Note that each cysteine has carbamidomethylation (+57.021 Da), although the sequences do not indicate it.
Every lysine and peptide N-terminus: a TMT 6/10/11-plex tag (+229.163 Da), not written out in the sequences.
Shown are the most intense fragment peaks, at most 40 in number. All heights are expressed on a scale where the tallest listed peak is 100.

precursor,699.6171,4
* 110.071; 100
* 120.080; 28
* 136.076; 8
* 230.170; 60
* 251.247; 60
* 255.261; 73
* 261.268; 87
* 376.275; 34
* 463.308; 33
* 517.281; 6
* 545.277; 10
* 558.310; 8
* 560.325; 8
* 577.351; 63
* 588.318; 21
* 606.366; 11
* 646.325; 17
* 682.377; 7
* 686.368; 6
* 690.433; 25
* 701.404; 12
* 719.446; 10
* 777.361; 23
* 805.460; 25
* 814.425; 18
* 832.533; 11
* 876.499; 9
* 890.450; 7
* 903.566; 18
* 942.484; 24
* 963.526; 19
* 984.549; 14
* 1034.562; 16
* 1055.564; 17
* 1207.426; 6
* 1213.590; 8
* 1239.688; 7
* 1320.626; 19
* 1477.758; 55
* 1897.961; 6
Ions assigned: 376.275: y1 | 463.308: y2 | 577.351: y3 | 690.433: y4 | 805.460: y5 | 876.499: y6 | 963.526: y7 | 1034.562: y8 | 545.277: b3 | 646.325: b4 | 777.361: b5 | 890.450: b6 | 1477.758: b9 | 560.325: y3-NH3 | 517.281: a3 | 588.318: int(KDD) | 701.404: int(IKDD) | 110.071: H immonium | 120.080: F immonium | 230.170: cleaved tag
Possible sequences: {"EGETMIKDDHFASADINSK": "secure"}
Explained intensity: 58%
Likely co-fragmented peptide: EAQQQQLHALITEK [z=3] - 558.310: b3 | 606.366: y3 | 686.368: b4 | 719.446: y4 | 814.425: b5 | 832.533: y5 | 903.566: y6 | 942.484: b6 | 1055.564: b7

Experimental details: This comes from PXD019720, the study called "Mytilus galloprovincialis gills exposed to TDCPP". Origin (species): Mytilus galloprovincialis. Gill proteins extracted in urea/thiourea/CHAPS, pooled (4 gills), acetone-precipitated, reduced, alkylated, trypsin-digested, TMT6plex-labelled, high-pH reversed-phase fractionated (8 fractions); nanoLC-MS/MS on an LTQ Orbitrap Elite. Conditions of this sample: run type: fraction series; material: gills; mixed conditions: control, solvent control (acetone) and TDCPP 10 µg/L at 7 and 28 days; extract: high pH reversed-phase peptide fraction; fraction: fraction 4. The digesting enzyme was trypsin. The mass spectrometer was LTQ Orbitrap Elite.